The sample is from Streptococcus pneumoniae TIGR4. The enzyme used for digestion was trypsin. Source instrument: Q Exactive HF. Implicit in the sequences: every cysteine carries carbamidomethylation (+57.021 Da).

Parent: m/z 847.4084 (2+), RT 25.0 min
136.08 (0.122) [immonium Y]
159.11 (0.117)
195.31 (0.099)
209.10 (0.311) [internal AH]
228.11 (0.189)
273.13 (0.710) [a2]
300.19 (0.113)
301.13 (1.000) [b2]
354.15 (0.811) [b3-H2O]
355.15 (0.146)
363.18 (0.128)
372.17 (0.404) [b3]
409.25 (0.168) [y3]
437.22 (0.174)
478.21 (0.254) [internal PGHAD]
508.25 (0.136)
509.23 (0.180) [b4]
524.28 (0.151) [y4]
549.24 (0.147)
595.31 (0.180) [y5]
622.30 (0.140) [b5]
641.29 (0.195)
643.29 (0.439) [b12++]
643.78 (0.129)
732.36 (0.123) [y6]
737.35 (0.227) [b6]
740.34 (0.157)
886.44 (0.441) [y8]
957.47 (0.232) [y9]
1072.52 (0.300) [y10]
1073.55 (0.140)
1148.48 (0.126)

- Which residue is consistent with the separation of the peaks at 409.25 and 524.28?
  Peak-to-peak difference 115.03; matches aspartate (D), residue mass 115.03.

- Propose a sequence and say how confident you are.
  * HYAHIDAPGHADYVK 99%

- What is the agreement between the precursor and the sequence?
  Error in ppm: +0.8 (calculated m/z 847.4077).

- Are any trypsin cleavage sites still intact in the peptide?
  Missed cleavages: none.

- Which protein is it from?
  Elongation factor Tu (tuf, P64030), residues 79 to 93.